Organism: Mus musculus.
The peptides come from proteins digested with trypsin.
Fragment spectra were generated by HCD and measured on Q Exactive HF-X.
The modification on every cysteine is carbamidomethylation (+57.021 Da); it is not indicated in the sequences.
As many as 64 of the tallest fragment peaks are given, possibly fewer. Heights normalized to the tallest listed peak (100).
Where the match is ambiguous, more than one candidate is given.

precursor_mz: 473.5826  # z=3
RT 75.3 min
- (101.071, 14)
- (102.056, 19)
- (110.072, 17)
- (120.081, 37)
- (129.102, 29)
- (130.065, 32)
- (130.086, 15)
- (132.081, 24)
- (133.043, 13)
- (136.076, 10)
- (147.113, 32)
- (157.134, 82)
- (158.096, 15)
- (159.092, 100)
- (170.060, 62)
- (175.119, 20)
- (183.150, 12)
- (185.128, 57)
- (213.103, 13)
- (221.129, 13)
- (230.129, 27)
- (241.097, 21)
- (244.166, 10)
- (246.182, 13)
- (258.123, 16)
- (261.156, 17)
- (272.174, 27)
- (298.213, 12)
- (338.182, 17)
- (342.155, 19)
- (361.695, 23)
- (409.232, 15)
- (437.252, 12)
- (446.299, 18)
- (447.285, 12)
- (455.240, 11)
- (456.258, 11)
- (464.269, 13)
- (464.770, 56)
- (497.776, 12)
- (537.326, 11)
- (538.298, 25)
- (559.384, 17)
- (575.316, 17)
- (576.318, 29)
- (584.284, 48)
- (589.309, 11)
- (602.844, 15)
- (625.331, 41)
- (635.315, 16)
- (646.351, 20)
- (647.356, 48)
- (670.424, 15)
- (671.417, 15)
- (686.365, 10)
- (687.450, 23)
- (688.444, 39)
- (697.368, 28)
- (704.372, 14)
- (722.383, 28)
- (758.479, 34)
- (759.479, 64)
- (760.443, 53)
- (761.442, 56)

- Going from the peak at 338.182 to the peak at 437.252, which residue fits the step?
  A difference of 99.070 is observed; it matches valine (V), residue mass 99.068.

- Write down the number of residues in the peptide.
  Its length is 12 residues.

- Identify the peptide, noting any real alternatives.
  #1 FGHLEIPSTVYR, probability 0.90

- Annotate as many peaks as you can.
  y1 +R: 175.119
y2 +Y: 338.182
y3 +V: 437.252
y4 +T: 538.298
y5 +S: 625.331
y6 +P: 722.383
y6^2: 361.695
b3 +FGH: 342.155
b4 +L: 455.240
b5 +E: 584.284
b6 +I: 697.368
y6-H2O: 704.372
y7-H2O^2: 409.232
imm E: 102.056
imm H: 110.072
imm F: 120.081
imm Y: 136.076

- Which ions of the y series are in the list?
  y1, y2, y3, y4, y5 and y6.